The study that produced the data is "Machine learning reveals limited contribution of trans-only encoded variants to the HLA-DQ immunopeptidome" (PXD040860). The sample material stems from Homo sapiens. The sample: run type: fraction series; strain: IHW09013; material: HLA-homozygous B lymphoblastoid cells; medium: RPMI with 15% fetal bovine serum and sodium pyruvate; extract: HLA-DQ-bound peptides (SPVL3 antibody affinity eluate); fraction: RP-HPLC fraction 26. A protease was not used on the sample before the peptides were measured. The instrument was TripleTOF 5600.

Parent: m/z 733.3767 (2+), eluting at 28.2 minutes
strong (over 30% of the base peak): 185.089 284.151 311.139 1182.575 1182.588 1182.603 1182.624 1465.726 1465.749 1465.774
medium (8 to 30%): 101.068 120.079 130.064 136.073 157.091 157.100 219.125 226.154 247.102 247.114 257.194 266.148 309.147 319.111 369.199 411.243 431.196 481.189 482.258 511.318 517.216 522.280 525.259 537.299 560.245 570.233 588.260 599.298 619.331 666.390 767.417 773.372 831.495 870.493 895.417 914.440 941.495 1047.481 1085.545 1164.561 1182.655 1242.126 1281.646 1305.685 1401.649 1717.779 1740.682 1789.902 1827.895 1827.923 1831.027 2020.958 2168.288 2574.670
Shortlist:
#1 SPVPGSACTALAAALH - secure
Formula: C63H104N18O20S
Calculated mass: 1464.7395 Da
Explained intensity: 22%
Bond coverage: 8 of 15
Protein: Adhesion G-protein coupled receptor G5 (ADGRG5, Q8IZF4)
Species: Homo sapiens
Measured neutral mass: 1464.739 Da
Residues whose order the peaks leave open: S1-P2, G5-S6, A7-C8, A10-L11, A13-H16
Peak identities: a2 (157.100) | b2 (185.089) | b3-H2O (266.148) | b3 (284.151) | y4 (411.243) | y5 (482.258) | b6 (525.259) | y7 (666.390) | y8 (767.417) | y10 (941.495) | y12 (1085.545) | y13-H2O (1164.561) | y13 (1182.588) | y14 (1281.646) | p (1465.726)